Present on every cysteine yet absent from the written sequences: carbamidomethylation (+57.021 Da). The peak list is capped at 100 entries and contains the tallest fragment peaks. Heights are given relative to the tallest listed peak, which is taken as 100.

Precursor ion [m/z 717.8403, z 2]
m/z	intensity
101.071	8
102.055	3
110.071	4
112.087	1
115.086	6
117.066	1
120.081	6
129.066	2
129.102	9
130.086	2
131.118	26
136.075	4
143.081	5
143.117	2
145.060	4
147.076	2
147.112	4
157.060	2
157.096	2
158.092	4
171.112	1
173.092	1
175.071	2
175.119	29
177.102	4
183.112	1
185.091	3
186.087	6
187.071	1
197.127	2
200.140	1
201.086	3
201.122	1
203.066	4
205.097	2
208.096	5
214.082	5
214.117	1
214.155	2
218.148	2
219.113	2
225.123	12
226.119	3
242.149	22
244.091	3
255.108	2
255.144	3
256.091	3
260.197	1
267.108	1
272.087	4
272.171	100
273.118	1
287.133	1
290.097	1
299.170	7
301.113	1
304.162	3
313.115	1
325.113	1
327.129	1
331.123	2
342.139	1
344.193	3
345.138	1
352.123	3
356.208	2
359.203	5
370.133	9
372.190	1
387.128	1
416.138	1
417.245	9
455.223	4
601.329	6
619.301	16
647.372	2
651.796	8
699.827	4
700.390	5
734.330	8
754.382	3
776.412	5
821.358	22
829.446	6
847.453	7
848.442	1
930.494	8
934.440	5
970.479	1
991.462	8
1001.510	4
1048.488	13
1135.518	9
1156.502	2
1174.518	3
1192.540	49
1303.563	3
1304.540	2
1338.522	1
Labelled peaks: 175.12 y1+ +R, 272.17 y2+ +P, 601.33 y5+ +TID, 700.39 y6+ +V, 829.45 y7+ +E, 930.49 y8+ +T, 1001.51 y9+ +A, 145.06 b2+ +GS, 1048.49 b11+, 158.09 y1-NH3+, 255.14 y2-NH3+, 214.08 b3-H2O+, 301.11 b4-H2O+, 416.14 b5-H2O+, 117.07 a2+, 272.09 int(SSD-H2O), 290.10 int(SSD), 102.06 imm(E), 112.09 imm(R-NH3)
First choice: GSSSDATEVTIDPR (almost certain)
Theoretical neutral mass: 1433.6634 Da; Matched intensity: 34%; Backbone bonds with an ion: 9 of 13; Precursor neutral mass: 1433.666 Da

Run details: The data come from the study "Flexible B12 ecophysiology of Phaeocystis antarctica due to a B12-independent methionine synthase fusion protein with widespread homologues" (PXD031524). The sample was prepared from Phaeocystis antarctica. Digested with trypsin. Source instrument: Q Exactive.